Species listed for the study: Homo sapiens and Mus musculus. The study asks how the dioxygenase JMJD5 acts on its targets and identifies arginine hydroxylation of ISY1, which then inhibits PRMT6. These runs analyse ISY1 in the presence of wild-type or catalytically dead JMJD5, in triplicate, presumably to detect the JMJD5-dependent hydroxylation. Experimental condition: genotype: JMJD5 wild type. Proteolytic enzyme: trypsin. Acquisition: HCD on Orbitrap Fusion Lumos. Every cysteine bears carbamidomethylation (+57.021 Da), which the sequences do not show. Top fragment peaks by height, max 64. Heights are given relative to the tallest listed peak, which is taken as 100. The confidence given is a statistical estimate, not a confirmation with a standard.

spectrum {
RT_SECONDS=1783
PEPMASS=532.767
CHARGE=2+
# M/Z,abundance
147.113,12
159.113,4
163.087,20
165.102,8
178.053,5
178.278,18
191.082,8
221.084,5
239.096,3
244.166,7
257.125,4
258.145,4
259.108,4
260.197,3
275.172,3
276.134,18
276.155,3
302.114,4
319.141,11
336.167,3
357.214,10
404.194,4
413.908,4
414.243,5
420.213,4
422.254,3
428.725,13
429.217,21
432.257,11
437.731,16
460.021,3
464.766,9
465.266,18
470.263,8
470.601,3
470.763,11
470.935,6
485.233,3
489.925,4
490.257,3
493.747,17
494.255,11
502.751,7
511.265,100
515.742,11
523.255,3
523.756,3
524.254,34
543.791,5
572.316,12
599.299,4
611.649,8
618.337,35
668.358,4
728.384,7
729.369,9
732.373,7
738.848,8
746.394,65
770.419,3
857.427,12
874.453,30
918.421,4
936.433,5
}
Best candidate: [Carbamyl]-FQQWREK
Estimated confidence: 0.85
PTMs: carbamylation on the N-terminus
Chemical formula: C48H69N15O13
Calculated monoisotopic mass: 1063.5199 Da
Intensity explained: 46%
Bonds covered: 6 of 6
Precursor neutral mass: 1063.519 Da
Order not shown by the fragments: none
Peak annotations: 147.11 y1 +K, 276.16 y2 +E, 432.26 y3 +R, 618.34 y4 +W, 746.39 y5 +Q, 874.45 y6 +Q, 437.73 y6++, 191.08 b1 +[Carbamyl]-F, 319.14 b2 +Q, 918.42 b6, 258.15 y2-H2O, 414.24 y3-H2O, 728.38 y5-H2O, 729.37 y5-NH3, 857.43 y6-NH3, 428.73 y6-H2O++, 429.22 y6-NH3++, 302.11 b2-NH3, 163.09 a1, 524.25 parent-NH3++, 257.13 int. QQ